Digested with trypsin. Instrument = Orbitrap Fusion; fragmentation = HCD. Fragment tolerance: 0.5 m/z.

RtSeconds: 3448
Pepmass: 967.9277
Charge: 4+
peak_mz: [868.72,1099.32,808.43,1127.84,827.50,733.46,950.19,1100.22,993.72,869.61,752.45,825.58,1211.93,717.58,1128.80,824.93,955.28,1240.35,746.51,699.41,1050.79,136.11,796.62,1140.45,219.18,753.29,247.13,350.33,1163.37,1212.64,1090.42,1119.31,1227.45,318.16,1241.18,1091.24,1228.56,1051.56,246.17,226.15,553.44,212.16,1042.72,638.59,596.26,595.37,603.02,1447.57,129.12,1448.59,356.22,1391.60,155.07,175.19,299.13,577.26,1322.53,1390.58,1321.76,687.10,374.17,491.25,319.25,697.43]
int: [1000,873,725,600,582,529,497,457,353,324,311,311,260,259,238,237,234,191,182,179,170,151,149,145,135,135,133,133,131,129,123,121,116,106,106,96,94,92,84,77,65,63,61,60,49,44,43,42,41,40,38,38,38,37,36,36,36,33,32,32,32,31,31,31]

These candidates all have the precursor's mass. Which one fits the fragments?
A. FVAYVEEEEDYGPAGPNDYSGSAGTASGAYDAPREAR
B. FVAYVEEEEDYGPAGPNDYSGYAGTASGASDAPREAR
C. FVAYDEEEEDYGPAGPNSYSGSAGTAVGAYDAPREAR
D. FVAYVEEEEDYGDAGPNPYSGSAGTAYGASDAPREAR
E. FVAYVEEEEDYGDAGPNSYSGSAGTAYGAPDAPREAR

The answer is C. Matches among the b and y ions: 10 for A, 8 for B, 32 for C, 9 for D and 8 for E.

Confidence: 99%
Fragment matches: 175.19 is y1, 246.17 is y2, 699.41 is y6, 350.33 is y6^2, 553.44 is y10^2, 603.02 is y11^2, 638.59 is y12^2, 717.58 is y14^2, 796.62 is y16^2, 824.93 is y17^2, 868.72 is y18^2, 950.19 is y19^2, 993.72 is y20^2, 1050.79 is y21^2, 1099.32 is y22^2, 733.46 is y22^3, 1127.84 is y23^2, 752.45 is y23^3, 1163.37 is y24^2, 1211.93 is y25^2, 1240.35 is y26^2, 827.50 is y26^3, 1321.76 is y27^2, 247.13 is b2, 318.16 is b3, 596.26 is b5, 1227.45 is b10, 1390.58 is b11, 1447.57 is b12, 219.18 is a2, 808.43 is y25^3 or b14^2, 136.11 is immonium Y, 1228.56 is b10 13C, 1448.59 is b12 13C